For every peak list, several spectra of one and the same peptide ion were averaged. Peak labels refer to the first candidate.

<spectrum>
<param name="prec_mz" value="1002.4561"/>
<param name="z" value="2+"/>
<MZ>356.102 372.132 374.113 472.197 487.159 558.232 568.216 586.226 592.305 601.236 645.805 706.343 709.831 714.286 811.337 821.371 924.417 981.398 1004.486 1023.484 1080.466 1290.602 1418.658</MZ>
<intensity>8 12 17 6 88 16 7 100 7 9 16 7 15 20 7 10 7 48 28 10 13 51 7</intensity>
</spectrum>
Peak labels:
592.305  y6
706.343  y7
821.371  y8
981.398  y9
1080.466  y10
1290.602  y12
645.805  y12(2+)
1418.658  y13
709.831  y13(2+)
372.132  b3
487.159  b4
586.226  b5
714.286  b6
811.337  b7
924.417  b8
1023.484  b9
568.216  b5-18
558.232  a5
356.102  internal EED-18
374.113  internal EED
472.197  internal EDVQ
Top hit: [Acetyl]-AEEDVQPLVC[Carbamidomethyl]DNGTGMVK 99%
Chemical formula: C82H134N22O32S2; Matched intensity: 93%

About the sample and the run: Species of origin: Zea mays. Frag. method: CID.